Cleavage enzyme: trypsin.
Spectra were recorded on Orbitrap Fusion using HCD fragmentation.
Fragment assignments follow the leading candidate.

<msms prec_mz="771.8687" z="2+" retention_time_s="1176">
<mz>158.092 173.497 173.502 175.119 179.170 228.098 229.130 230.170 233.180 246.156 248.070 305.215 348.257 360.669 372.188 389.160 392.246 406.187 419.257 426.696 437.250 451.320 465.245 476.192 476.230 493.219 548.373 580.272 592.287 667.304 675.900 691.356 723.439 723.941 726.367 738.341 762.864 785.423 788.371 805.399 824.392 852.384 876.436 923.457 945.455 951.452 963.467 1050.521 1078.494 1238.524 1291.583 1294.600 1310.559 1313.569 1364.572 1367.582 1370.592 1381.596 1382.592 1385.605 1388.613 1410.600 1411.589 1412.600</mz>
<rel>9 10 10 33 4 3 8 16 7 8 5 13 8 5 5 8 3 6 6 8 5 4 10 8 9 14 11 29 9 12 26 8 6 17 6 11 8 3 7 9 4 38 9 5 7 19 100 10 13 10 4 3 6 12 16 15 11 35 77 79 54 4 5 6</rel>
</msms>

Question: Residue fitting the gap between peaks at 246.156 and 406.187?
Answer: Observed difference: 160.031. Matching residue: cysteine (C) with carbamidomethylation. Residue mass: 160.031.

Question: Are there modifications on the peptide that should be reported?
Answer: Yes, the peptide carries a TMTpro tag on the N-terminus, carbamidomethylation on C1 and carbamidomethylation on C9.

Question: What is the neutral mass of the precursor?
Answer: In daltons, 1541.723, from (m/z − 1.00728) × 2.

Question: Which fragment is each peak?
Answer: 175.119: y1, 246.156: y2, 406.187: y3, 493.219: y4, 592.287: y5, 691.356: y6, 805.399: y7, 876.436: y8, 963.467: y9, 1078.494: y10, 465.245: b1, 580.272: b2, 667.304: b3, 738.341: b4, 852.384: b5, 951.452: b6, 1050.521: b7, 158.092: y1-17, 229.130: y2-17, 389.160: y3-17, 476.192: y4-17, 788.371: y7-17, 945.455: y9-18, 437.250: a1, 824.392: a5, 923.457: a6, 762.864: p-18^2+, 248.070: int SC(+57.02), 372.188: int SANV, 305.215: tag ion

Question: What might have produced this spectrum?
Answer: (+304.21)-C(+57.02)DSANVVSC(+57.02)AR [99%]

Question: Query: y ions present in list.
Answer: y1, y2, y3, y4, y5, y6, y7, y8, y9 and y10.